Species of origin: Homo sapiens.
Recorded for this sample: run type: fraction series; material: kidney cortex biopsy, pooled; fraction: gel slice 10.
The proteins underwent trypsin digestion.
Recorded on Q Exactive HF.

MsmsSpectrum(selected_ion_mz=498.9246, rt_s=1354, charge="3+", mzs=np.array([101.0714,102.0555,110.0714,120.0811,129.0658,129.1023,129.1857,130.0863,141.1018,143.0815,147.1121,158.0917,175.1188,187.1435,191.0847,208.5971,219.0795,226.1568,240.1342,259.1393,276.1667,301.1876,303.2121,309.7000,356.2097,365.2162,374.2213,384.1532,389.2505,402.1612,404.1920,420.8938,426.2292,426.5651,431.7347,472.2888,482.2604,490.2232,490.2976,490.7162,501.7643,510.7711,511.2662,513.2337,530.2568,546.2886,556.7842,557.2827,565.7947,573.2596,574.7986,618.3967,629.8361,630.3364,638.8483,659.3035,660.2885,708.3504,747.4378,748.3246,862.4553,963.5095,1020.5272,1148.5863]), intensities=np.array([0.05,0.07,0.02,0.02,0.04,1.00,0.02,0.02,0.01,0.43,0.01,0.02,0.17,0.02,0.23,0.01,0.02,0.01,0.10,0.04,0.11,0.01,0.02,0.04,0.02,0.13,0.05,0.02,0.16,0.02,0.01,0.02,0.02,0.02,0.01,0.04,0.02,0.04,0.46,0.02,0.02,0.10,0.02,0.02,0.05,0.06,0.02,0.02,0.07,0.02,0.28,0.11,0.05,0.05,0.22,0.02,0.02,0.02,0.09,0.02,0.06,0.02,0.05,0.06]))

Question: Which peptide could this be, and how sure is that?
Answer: SMKGAGTDEKTLTR, 0.99

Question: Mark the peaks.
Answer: 101.0714 internal GA-CO | 102.0555 immonium E | 129.0658 internal GA | 158.0917 y1-NH3 | 175.1188 y1 | 191.0847 a2 | 219.0795 b2 | 259.1393 y2-NH3 | 276.1667 y2 | 301.1876 y5-NH3^2 | 309.7000 y5^2 | 365.2162 y6-H2O^2 | 374.2213 y6^2 | 389.2505 y3 | 404.1920 b4 | 431.7347 y7^2 | 472.2888 y4-H2O | 482.2604 y8^2 | 490.2976 y4 | 501.7643 y9-H2O^2 | 510.7711 y9^2 | 546.2886 y10^2 | 565.7947 y11-H2O^2 | 574.7986 y11^2 | 618.3967 y5 | 629.8361 y12-H2O^2 | 630.3364 y12-NH3^2 | 638.8483 y12^2 | 747.4378 y6 | 748.3246 b8 | 862.4553 y7 | 963.5095 y8 | 1020.5272 y9 | 1148.5863 y11